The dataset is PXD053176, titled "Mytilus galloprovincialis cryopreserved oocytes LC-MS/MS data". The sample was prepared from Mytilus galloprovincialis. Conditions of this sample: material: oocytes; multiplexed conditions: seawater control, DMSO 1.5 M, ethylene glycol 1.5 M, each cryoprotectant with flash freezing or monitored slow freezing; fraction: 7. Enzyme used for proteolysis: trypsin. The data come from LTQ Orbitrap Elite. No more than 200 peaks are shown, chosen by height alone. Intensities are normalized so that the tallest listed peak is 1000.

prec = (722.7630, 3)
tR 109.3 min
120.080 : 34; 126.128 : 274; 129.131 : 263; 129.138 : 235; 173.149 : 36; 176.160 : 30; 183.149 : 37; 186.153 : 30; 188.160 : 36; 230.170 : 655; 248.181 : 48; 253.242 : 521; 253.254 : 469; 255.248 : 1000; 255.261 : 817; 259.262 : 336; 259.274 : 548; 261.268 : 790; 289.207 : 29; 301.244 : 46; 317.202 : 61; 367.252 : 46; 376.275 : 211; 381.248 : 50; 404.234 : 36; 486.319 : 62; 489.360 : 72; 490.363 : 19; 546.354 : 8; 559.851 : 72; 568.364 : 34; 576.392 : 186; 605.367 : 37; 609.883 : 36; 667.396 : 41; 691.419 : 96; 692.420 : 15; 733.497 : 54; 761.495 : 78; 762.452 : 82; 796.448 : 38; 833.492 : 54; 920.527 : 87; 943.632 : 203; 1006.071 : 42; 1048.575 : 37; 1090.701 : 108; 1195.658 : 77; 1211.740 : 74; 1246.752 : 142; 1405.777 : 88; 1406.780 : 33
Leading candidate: [TMT6plex]-SSK[TMT6plex]PIFQSAADSLK[TMT6plex]
Confidence in the match: 0.99
Other candidates: none found
Matched intensity: 37%; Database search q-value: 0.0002; From protein: Protein disulfide isomerase family A, member 5 (MGAL_10B034982, A0A8B6H751); Residues: 344-357
Fragment annotation:
376.275 → y1
489.360 → y2
576.392 → y3
691.419 → y4
762.452 → y5
833.492 → y6
920.527 → y7
1048.575 → y8
1195.658 → y9
1405.777 → y11
317.202 → b1
404.234 → b2
761.495 → b3
381.248 → b3²⁺
486.319 → b5²⁺
559.851 → b6²⁺
1246.752 → b7
667.396 → b8²⁺
289.207 → a1
733.497 → a3
120.080 → immonium F
230.170 → cleaved tag
126.128 → reporter ion
129.131 → reporter ion
129.138 → reporter ion
490.363 → y2 M+1
692.420 → y4 M+1
1406.780 → y11 M+1